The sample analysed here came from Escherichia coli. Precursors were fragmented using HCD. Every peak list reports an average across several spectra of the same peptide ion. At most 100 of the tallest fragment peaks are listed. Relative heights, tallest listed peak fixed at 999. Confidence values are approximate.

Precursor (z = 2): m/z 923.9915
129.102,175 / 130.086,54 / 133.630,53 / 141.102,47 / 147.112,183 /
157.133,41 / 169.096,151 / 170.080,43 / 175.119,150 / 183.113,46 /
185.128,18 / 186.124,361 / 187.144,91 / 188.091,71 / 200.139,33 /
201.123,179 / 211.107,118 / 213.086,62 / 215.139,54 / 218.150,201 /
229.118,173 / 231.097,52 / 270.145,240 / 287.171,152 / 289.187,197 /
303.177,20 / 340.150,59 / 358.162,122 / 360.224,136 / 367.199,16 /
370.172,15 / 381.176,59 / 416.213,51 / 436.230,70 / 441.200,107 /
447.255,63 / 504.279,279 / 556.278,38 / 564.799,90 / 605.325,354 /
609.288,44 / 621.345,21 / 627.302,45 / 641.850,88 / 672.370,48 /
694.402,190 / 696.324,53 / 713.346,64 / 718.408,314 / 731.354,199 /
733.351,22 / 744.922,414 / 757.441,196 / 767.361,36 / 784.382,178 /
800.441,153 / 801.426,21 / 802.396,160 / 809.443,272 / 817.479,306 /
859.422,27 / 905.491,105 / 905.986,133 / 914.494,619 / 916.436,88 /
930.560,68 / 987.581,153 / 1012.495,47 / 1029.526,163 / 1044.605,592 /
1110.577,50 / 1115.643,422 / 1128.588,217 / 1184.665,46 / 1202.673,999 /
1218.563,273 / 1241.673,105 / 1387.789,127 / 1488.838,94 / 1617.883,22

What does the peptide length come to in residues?
Residues: 19.

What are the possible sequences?
* EVETK[+58.0055]SAGGIVLTGSAAAK, probability 0.99

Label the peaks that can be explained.
129.102 [y1-H2O], 130.086 [y1-NH3], 147.112 [y1], 187.144 [int. LT-CO], 200.139 [y2-H2O], 201.123 [a2], 211.107 [b2-H2O], 213.086 [int. ET-H2O], 215.139 [int. LT], 218.150 [y2], 229.118 [b2], 231.097 [int. ET], 289.187 [y3], 340.150 [b3-H2O], 358.162 [b3], 360.224 [y4], 441.200 [b4-H2O], 447.255 [y5], 504.279 [y6], 605.325 [y7], 627.302 [b5-H2O], 718.408 [y8], 801.426 [y17-NH3++], 817.479 [y9], 930.560 [y10], 987.581 [y11], 1012.495 [b10-H2O], 1044.605 [y12], 1115.643 [y13], 1184.665 [y14-H2O], 1202.673 [y14]

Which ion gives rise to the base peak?
mz=1202.673; ion=y14; description=the last 14 residues (SAGGIVLTGSAAAK), charge 1+

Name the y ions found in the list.
y1, y2, y3, y4, y5, y6, y7, y8, y9, y10, y11, y12, y13 and y14.

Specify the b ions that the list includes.
b2 and b3.

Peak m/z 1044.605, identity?
The peak at m/z 1044.605 comes from y12, that is, the last 12 residues (GGIVLTGSAAAK), charge 1+.